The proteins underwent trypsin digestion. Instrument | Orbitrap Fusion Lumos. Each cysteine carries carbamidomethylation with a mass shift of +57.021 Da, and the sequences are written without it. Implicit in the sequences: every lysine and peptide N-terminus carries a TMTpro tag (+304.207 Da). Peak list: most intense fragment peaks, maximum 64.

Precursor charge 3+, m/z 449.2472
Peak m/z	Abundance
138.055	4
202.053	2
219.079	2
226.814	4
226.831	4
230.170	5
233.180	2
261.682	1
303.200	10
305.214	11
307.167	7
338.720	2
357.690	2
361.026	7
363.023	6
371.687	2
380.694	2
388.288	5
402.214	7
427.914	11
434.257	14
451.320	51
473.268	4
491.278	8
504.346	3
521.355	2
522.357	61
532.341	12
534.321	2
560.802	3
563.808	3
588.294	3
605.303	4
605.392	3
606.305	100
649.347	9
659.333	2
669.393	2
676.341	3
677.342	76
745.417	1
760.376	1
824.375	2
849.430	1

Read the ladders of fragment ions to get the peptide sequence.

With m/z 449.2472 and charge 3+, the precursor has a neutral mass of 1344.720 Da.

The y ions, taken from the C-terminus, build up from water plus a proton (19.018):
y1 451.320: +432.302 = K(+304.21)
y2 522.357: +71.037 = A
y3 669.393: +147.036 = M(+15.99)
Remainder from the last y ion to MH+: 676.33 = residues left unassigned

b ladder, read from the N-terminal end, beginning with a proton (1.007):
b1 434.257: +433.250 = E with the terminal +304.21
b2 491.278: +57.021 = G
b3 606.305: +115.027 = D
b4 677.342: +71.037 = A
b5 824.375: +147.033 = M(+15.99)
MH+ minus water minus the last b ion: 503.34 = possibly A + K(+304.21)

The matching sequence is EGDAM[+15.9949]AK, which has a calculated mass of 1344.720 Da.

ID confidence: confident, 99%
Labelled peaks:
m/z 606.305: b3
m/z 677.342: b4
m/z 522.357: y2
m/z 451.320: y1
m/z 434.257: b1
m/z 427.914: prec-CH4SO³⁺
m/z 305.214: tag ion
m/z 649.347: a4
m/z 491.278: b2
m/z 473.268: b2-H2O
m/z 605.392: y3-CH4SO
m/z 588.294: b3-H2O
m/z 504.346: y2-H2O
m/z 659.333: b4-H2O
m/z 824.375: b5
m/z 669.393: y3
m/z 219.079: internal-AM[+15.9949]
m/z 760.376: b5-CH4SO
m/z 261.682: y2²⁺